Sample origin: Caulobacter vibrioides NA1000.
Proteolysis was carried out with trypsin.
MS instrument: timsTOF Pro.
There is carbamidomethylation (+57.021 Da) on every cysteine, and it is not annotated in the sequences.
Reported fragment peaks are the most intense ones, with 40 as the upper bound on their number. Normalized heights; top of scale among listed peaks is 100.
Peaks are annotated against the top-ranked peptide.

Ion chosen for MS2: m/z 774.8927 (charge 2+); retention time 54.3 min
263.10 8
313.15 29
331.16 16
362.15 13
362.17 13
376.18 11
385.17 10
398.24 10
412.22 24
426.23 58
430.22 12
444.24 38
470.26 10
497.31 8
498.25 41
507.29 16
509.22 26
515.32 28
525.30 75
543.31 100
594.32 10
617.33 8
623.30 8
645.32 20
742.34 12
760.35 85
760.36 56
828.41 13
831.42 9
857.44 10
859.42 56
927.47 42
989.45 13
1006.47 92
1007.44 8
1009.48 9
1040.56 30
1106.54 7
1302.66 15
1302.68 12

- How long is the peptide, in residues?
  15 residues.

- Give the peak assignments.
  362.15 (y3 +DVE); 509.22 (y4 +F); 1006.47 (y9); 331.16 (b4); 444.24 (b5 +I); 543.31 (b6 +V); 927.47 (b10); 1040.56 (b11 +I); 1302.66 (b13 +FD); 313.15 (b4-H2O); 426.23 (b5-H2O); 525.30 (b6-H2O); 515.32 (a6); 362.17 (int(FDV)); 376.18 (int(IFD)); 385.17 (int(PTDA)); 498.25 (int(PTDAI)); 645.32 (int(PTDAIF))

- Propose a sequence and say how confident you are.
  TGATIVPTDAIFDVE, 0.99

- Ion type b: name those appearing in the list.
  b4, b5, b6, b10, b11 and b13.

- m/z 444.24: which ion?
  The ion b5 accounts for m/z 444.24: the first 5 residues (TGATI), charge 1+.